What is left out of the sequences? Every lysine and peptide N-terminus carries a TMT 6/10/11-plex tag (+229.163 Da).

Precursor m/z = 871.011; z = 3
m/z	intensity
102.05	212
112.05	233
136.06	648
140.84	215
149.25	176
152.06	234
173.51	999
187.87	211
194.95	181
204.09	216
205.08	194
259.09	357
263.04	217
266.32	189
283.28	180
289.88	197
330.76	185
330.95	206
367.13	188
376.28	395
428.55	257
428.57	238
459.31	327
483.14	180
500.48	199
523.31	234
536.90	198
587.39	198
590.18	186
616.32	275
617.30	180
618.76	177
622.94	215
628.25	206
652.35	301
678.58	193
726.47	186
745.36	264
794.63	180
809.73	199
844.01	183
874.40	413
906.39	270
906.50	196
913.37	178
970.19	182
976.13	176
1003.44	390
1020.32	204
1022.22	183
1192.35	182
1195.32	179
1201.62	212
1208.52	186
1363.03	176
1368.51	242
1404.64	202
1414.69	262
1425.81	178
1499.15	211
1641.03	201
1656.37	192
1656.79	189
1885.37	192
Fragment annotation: 102.05 = immonium E, 376.28 = y1, 459.31 = y2-CH4SO, 523.31 = y2, 616.32 = b4, 652.35 = y3, 745.36 = b5, 874.40 = b6, 1003.44 = b7
Best candidate: GAEEEEEEEDDDS[+79.9663]GEEM[+15.9949]K
Probability correct: 90%
Molecular formula: C94[13C]8H158N21[15N]2O52PS; Theoretical neutral mass: 2610.0094 Da; Explained intensity: 18%; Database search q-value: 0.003; Organism: Homo sapiens

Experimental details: Sample: Homo sapiens. Experimental condition: material: pituitary tumour tissue; clinical group: non-functioning pituitary tumour; extract: TiO2 phosphopeptide enrichment; tmt channels: non-invasive/non-recurrent (126), invasive (127, 129), recurrent (130); fraction: bRPLC fraction 9. Peptides were generated by digestion with trypsin. Mass spectrometer: LTQ Orbitrap. Fragmentation method: HCD.